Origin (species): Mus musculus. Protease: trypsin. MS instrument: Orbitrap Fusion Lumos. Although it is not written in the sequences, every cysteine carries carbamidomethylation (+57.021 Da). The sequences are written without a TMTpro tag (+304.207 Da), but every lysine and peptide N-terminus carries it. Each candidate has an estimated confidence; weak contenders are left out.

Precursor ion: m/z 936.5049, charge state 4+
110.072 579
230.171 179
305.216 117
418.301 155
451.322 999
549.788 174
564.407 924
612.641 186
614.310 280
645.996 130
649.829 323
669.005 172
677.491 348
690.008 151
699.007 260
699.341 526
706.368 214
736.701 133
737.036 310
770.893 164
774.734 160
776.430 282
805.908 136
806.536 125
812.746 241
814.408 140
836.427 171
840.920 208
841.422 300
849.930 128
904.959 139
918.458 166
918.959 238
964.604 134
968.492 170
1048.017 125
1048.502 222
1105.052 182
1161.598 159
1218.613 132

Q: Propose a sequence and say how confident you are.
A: LWGDHGQEALESAHVCLINATATGTEILK - 99%

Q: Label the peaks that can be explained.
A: 451.322: y1 +K, 564.407: y2 +L, 677.491: y3 +I, 806.536: y4 +E, 964.604: y6 +GT, 418.301: b1 +L, 776.430: b4 +WGD, 549.788: b7++ +HGQ, 614.310: b8++ +E, 649.829: b9++ +A, 706.368: b10++ +L, 770.893: b11++ +E, 814.408: b12++ +S, 849.930: b13++ +A, 918.458: b14++ +H, 612.641: b14+++, 1048.017: b16++ +VC, 699.007: b16+++, 736.701: b17+++ +L, 840.920: b13-H2O++, 841.422: b13-NH3++, 110.072: imm(H), 305.216: intact tag, 699.341: b16+++ M+1, 737.036: b17+++ M+1, 918.959: b14++ M+1

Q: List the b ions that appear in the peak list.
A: b1, b4, b7, b8, b9, b10, b11, b12, b13, b14, b16 and b17.

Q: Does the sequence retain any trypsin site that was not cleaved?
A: No missed cleavages.

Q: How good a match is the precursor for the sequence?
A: The m/z should be 936.4984 in theory, so the error is +6.9 ppm.